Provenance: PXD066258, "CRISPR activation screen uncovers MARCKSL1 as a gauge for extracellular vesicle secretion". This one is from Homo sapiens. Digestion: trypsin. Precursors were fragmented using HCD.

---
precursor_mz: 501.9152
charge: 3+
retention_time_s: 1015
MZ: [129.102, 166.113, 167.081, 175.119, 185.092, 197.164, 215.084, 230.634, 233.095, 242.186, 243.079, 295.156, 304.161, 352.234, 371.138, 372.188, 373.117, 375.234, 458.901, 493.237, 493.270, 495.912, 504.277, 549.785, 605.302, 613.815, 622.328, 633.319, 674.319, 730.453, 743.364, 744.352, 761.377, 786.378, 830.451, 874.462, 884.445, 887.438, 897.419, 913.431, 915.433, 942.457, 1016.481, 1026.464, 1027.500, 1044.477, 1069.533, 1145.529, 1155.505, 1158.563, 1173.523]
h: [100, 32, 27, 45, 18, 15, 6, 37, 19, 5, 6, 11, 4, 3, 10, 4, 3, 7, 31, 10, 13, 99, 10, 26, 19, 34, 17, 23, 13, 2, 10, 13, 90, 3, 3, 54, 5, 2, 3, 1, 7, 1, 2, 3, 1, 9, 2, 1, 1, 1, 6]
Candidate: EMQLRQEEERR [0.99]
Elemental formula: C59H102N22O22S
Mass error: -1.5 ppm
Explained intensity: 46%
Bonds covered: 6 of 10
Protein: Splicing factor, proline- and glutamine-rich (SFPQ, P23246)
Position in protein: 562-572
Residues the ladder does not order: Q3-E7
Peak labels:
- y2++, 166.113
- y1+, 175.119
- y3++, 230.634
- a2+, 233.095
- b2-H2O+, 243.079
- y4++, 295.156
- b3-H2O+, 371.138
- y10+++, 458.901
- precursor-H2O+++, 495.912
- y8-NH3++, 549.785
- y9-NH3++, 613.815
- y9++, 622.328
- a7+, 887.438
- b7-H2O+, 897.419
- b7+, 915.433
- a8+, 1016.481
- b8-H2O+, 1026.464
- b8+, 1044.477
- a9+, 1145.529
- b9-H2O+, 1155.505
- b9+, 1173.523